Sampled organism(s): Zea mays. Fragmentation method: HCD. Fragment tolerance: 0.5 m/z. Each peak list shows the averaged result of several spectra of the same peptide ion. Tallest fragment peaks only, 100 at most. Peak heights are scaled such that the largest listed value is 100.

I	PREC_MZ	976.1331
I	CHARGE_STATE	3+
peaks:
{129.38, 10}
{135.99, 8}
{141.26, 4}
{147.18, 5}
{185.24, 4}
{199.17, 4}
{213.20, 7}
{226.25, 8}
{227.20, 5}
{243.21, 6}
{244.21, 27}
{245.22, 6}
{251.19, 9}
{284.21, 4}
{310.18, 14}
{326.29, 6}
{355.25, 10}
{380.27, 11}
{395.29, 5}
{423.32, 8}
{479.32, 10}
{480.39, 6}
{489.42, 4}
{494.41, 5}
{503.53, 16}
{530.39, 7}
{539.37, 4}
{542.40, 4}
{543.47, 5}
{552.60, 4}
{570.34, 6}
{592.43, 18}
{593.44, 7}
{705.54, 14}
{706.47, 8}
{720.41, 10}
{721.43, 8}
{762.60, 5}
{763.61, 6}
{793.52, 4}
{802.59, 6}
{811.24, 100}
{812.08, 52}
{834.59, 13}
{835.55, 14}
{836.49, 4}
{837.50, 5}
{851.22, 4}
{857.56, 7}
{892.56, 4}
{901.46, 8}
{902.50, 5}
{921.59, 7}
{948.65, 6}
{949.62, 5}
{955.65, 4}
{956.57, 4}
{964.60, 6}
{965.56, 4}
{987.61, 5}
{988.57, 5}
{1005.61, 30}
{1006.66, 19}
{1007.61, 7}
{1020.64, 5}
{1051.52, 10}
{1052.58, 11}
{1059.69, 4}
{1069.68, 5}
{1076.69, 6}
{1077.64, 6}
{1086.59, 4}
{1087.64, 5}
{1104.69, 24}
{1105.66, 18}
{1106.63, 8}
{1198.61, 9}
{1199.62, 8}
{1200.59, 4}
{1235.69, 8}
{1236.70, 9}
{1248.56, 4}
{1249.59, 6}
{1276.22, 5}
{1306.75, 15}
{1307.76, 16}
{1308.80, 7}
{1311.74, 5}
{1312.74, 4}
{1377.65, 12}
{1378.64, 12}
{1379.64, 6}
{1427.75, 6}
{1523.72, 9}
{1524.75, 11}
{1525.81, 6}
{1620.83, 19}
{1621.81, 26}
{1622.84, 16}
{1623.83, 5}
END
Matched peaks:
mz,ion
147.18,y1
244.21,y2
720.41,y6
835.55,y7
964.60,y8
1051.52,y9
1198.61,y10
1311.74,y11
1523.72,y13
762.60,y13^2+
1620.83,y14
811.24,y14^2+
251.19,b2
380.27,b3
479.32,b4
592.43,b5
705.54,b6
834.59,b7
948.65,b8
1005.61,b9
503.53,b9^2+
1104.69,b10
1235.69,b11
1306.75,b12
226.25,y2-H2O
355.25,y3-H2O
837.50,y15-H2O^2+
987.61,b9-H2O
1086.59,b10-H2O
1087.64,b10-NH3
1076.69,a10
593.44,b5 iso1
706.47,b6 iso1
836.49,y7 iso1
949.62,b8 iso1
965.56,y8 iso1
1006.66,b9 iso1
1105.66,b10 iso1
1199.62,y10 iso1
1312.74,y11 iso1
Sequence: IHEVLLENGVMAPPDLFSEDSMEEPK
Confidence in the match: firm
Other candidates: none in contention
Explained intensity: 53% | Bonds covered: 20 of 25 | Order not fixed by the main ion series: I1-H2, P14-D15, S21-E24